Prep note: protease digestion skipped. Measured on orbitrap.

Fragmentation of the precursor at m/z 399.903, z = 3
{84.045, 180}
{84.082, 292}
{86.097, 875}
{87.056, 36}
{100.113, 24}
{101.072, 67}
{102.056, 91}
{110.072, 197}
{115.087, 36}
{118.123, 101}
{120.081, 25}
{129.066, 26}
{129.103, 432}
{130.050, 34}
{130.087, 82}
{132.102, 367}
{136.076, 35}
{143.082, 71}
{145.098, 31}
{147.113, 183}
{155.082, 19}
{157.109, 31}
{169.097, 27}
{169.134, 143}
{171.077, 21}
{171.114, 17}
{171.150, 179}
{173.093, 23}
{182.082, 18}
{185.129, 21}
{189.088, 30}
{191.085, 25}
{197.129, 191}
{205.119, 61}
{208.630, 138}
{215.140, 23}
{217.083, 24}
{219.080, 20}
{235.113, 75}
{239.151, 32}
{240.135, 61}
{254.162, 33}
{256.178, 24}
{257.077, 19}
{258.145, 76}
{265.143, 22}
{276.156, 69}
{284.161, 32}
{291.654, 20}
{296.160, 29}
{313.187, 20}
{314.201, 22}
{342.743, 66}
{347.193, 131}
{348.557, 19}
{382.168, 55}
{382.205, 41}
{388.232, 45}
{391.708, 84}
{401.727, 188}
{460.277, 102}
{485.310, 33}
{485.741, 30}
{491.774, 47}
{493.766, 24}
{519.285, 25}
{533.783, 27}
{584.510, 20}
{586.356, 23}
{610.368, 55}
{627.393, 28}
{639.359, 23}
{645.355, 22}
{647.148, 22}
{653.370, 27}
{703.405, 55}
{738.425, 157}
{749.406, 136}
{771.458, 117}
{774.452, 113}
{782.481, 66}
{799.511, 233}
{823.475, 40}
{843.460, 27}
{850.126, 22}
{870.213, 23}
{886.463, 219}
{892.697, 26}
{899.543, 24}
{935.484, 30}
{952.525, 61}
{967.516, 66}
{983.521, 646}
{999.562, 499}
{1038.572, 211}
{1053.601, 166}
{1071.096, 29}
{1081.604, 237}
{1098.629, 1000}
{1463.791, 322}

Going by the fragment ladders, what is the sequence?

The neutral mass calculated from the precursor m/z 399.903 and charge 3+ is 1196.687 Da.

With water plus a proton (19.018) as the starting point, the y ladder from the C-terminus reads:
y1 147.113: +128.095 = K
y2 276.156: +129.043 = E
y3 347.193: +71.037 = A
y4 460.277: +113.084 = L/I
y6 645.355: +185.078 = a gap, perhaps A + N, or G + Q
y8 843.460: +198.105 = a gap, perhaps P + T
y9 999.562: +156.102 = R
y10 1098.629: +99.067 = V
From: last y ion; to: whole peptide (MH+); difference: 99.07 = V

b series, reading in from the N-terminus, initial value a proton (1.007):
b? 610.368: +609.361 = a stretch of undetermined residues
b? 738.425: +128.057 = Q

Joining the ladders at b 610.368 and y 645.355: 57.02 = G

From these steps alone: VVR[gap 198.105]GQLAEK. Mass does not tell L from I, so L stands for either.

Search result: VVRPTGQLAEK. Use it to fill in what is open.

The gap of 198.105 is PT, calculated 198.100.
Total: 1196.688 Da calculated, 1196.687 Da from the precursor.

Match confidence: firm
Marked peaks:
147.113	y1
276.156	y2
347.193	y3
460.277	y4
645.355	y6
843.460	y8
999.562	y9
1098.629	y10
610.368	b6
738.425	b7
129.103	y1-18
130.087	y1-17
258.145	y2-18
491.774	y9-17(2+)
1081.604	y10-17
171.150	a2
313.187	int(QLA)
84.045	immonium E-18
84.082	immonium K-17
86.097	immonium L/I
101.072	immonium Q
102.056	immonium E